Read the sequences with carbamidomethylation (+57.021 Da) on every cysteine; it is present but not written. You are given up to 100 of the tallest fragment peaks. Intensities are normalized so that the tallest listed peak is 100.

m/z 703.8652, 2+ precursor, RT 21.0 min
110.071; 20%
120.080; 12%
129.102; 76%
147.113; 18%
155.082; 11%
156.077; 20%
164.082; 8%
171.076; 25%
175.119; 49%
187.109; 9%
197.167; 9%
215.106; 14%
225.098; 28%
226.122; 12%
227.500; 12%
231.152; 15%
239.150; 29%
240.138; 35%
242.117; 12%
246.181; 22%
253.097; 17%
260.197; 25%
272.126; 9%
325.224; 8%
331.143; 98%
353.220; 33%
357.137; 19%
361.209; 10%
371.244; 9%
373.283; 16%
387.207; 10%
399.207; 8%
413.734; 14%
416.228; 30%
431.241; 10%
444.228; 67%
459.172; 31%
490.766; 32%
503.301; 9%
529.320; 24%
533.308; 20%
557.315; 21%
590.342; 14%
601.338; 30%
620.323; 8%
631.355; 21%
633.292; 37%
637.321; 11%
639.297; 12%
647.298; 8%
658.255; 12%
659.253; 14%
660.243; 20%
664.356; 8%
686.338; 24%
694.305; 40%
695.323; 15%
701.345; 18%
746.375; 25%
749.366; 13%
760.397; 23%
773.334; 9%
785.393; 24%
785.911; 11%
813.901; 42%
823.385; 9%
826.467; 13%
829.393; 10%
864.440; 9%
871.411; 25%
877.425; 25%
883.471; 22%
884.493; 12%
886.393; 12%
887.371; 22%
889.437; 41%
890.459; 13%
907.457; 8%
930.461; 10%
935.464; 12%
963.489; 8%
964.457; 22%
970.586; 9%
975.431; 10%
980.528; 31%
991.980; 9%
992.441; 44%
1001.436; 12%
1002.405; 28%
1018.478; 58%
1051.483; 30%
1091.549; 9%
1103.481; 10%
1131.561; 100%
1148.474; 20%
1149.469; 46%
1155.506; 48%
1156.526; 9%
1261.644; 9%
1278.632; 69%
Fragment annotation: immonium F at 120.080; y1 at 175.119; b3-H2O at 371.244; y4 at 503.301; y5 at 631.355; y6 at 760.397; y7 at 889.437; y8 at 1018.478; y9 at 1131.561; y10 at 1278.632
Proposed sequence: KFLEEEQSLQR
ID confidence: 99%
Chemical formula: C61H99N17O21 | Mass error: -3.1 ppm | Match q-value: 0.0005 | Protein: Trichohyalin (TCHH, A0A3Q1LZM5) | Protein's organism: Bos taurus | Observed mass: 1405.716 Da | Order not fixed by the main ion series: S8-Q10

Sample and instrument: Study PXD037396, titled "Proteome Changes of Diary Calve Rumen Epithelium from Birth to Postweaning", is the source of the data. The sample was sourced from Bos taurus. Digestion was done with trypsin. Acquired on Q Exactive HF with HCD.